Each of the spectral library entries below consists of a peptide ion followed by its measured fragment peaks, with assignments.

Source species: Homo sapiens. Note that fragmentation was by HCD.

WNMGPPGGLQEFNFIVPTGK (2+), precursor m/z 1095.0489
159.091, 13 "imm(W)"
186.124, 2 "y(2)-H2O"
204.134, 11 "y(2)"
214.097, 3
274.139, 2
284.103, 7 "b(2)-NH3"
301.129, 11 "b(2)"
305.181, 7 "y(3)"
315.166, 4
366.214, 3
384.223, 12 "y(4)-H2O"
402.234, 100 "y(4)"
472.164, 3 "b(4)-NH3"
501.303, 19 "y(5)"
550.296, 3 "internal PPGGLQ"
614.383, 4 "y(6)"
679.338, 4
826.408, 2
850.952, 23 "y(16)++"
875.506, 3
879.462, 4 "y(17)++"
879.964, 6 "y(17)++ isotope"
940.451, 3
1022.568, 3 "y(9)"
1087.526, 5
1151.610, 3 "y(10)"
1200.603, 5
1202.621, 5
1279.663, 3 "y(11)"
1299.672, 11
1356.693, 3
1357.695, 4
1506.794, 3 "y(14)"
1603.844, 11 "y(15)"
1700.899, 6 "y(16)"
1701.904, 7 "y(16) isotope"
1757.924, 4 "y(17)"
1770.838, 3 "b(16)-NH3"
1787.849, 3 "b(16)"
1788.855, 3 "b(16) isotope"
Estimated probability: 99%

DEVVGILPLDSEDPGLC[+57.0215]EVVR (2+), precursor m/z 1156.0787
110.071, 14
120.081, 38
175.119, 31 "y(1)"
177.102, 17
205.097, 10
212.103, 12
245.076, 40 "b(2)"
270.180, 12 "internal VGI"
313.150, 10
326.170, 9 "internal PLD"
344.144, 40 "b(3)"
401.166, 11
417.246, 9
443.213, 9 "b(4)"
500.235, 44 "b(5)"
514.250, 15
585.324, 11 "a(6)"
613.319, 28 "b(6)"
657.271, 13 "internal PLDSED"
793.379, 12 "y(14)++"
912.465, 10 "y(8)-NH3"
913.478, 16
920.980, 15
921.479, 32
929.486, 100 "y(8)"
934.532, 10
1035.585, 12
1036.591, 14
1037.580, 9
1146.056, 8
1260.591, 10 "y(11)"
1262.709, 15
1263.718, 17
1375.633, 10
1391.748, 10
1392.755, 18
1529.800, 11
1585.754, 51 "y(14)"
1698.822, 11 "y(15)"
1699.863, 11
Estimated probability: 99%

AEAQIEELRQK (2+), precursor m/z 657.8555
129.103, 8 "y(1)-H2O"
173.093, 11 "a(2)"
175.119, 5
200.103, 10 "internal AQ"
201.087, 44 "b(2)"
255.018, 6
272.124, 10 "b(3)"
273.030, 21
284.009, 26
284.197, 7
289.154, 6
294.950, 6
297.031, 8
315.041, 100
370.690, 9
400.183, 26 "b(4)"
431.273, 6 "y(3)"
451.718, 5
471.989, 27
485.268, 6
496.994, 37
511.003, 7
513.282, 7
520.992, 5
522.295, 6 "y(8)++"
529.009, 6
539.008, 24
544.355, 8 "y(4)"
557.820, 44 "y(9)++"
563.472, 6
673.400, 22 "y(5)"
708.958, 6
740.360, 6
802.440, 52 "y(6)"
915.524, 49 "y(7)"
1040.535, 8 "b(9)"
1043.590, 9 "y(8)"
1114.636, 7 "y(9)"
1115.636, 9 "y(9) isotope"
1150.628, 6
Estimated probability: 99%

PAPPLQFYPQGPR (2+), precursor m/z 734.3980
131.083, 3
136.077, 11 "imm(Y)"
141.104, 3 "a(2)"
159.078, 4
169.099, 4 "b(2)"
183.151, 2
200.141, 4
213.089, 5
219.102, 2
228.136, 2
253.120, 4
283.145, 2
308.199, 2 "internal PPL"
326.148, 2
341.221, 2
376.153, 4
465.201, 4
471.215, 3
487.184, 6
554.309, 7 "y(5)"
586.252, 2
601.824, 6 "y(10)++"
641.841, 2 "y(11)-NH3++"
650.351, 100 "y(11)++"
717.374, 5 "y(6)"
864.450, 7 "y(7)"
904.352, 12
928.383, 4
961.398, 10
992.505, 6 "y(8)"
1003.423, 5
1027.450, 2
1105.587, 3 "y(9)"
1128.501, 5
1202.641, 11 "y(10)"
1215.503, 6
1238.505, 3
1241.593, 2
1299.691, 3 "y(11)"
1309.545, 2
Estimated probability: 99%

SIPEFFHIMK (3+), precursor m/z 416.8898
110.073, 7 "imm(H)"
120.082, 3 "imm(F)"
128.108, 7
129.104, 6 "y(1)-H2O"
130.088, 6 "y(1)-NH3"
147.114, 10 "y(1)"
173.130, 100 "a(2)"
199.110, 21 "internal PE-CO"
201.126, 10 "b(2)"
223.157, 3 "internal HI-CO"
227.105, 18 "internal PE"
251.152, 4 "internal HI"
278.156, 11 "y(2)"
285.137, 4 "internal FH"
315.659, 2
329.656, 7
350.185, 10 "y(8)+++"
374.175, 7 "internal PEF"
386.199, 4
391.242, 7 "y(3)"
398.223, 5 "internal FHI"
432.208, 12 "internal FFH"
467.242, 6 "y(7)-H2O++"
493.249, 2
521.245, 3 "internal PEFF"
524.773, 15 "y(8)++"
528.302, 7 "y(4)"
543.242, 2
545.294, 6 "internal FFHI"
561.251, 6 "internal EFFH"
630.310, 5
658.305, 16 "internal PEFFH"
674.337, 5
675.369, 8 "y(5)"
676.347, 4
771.390, 5 "internal PEFFHI"
822.442, 19 "y(6)"
902.431, 3
933.477, 2 "y(7)-H2O"
951.485, 14 "y(7)"
Estimated probability: 99%